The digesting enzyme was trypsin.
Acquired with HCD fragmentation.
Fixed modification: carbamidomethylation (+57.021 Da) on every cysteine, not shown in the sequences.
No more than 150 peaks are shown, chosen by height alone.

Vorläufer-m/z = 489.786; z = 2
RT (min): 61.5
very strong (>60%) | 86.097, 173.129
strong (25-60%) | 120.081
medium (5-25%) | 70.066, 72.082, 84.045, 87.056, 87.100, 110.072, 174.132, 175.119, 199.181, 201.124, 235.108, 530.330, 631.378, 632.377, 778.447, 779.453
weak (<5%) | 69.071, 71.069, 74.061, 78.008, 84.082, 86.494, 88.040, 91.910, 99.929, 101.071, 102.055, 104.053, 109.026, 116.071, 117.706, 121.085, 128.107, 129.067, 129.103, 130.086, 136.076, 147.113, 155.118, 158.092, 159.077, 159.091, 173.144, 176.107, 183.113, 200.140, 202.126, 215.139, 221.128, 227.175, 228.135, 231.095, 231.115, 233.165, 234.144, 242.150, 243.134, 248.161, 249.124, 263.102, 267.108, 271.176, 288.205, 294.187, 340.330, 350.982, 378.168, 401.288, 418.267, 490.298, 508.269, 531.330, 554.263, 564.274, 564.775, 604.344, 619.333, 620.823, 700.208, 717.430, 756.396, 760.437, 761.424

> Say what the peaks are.
175.119 = y1, 288.205 = y2, 401.288 = y3, 530.330 = y4, 631.378 = y5, 778.447 = y6, 201.124 = b2, 158.092 = y1-NH3, 271.176 = y2-NH3, 760.437 = y6-H2O, 761.424 = y6-NH3, 183.113 = b2-H2O, 173.129 = a2, 199.181 = internal IL-CO, 215.139 = internal EI-CO, 221.128 = internal FT-CO, 227.175 = internal IL, 231.115 = internal FT-H2O, 243.134 = internal EI, 249.124 = internal FT, 378.168 = internal FTE, 74.061 = Imm-T, 84.045 = Imm-E-H2O, 86.097 = Imm-L/I, 102.055 = Imm-E, 120.081 = Imm-F, 87.100 = Imm-L/I M+1, 121.085 = Imm-F M+1, 174.132 = a2 M+1, 202.126 = b2 M+1, 531.330 = y4 M+1, 632.377 = y5 M+1, 779.453 = y6 M+1

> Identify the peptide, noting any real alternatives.
SLFTEILR, 99%

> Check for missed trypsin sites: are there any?
The peptide contains none.

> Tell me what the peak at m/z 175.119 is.
m/z 175.119 is assigned as y1, that is, the last residue (R), charge 1+.

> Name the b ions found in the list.
b2.

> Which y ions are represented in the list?
y1, y2, y3, y4, y5 and y6.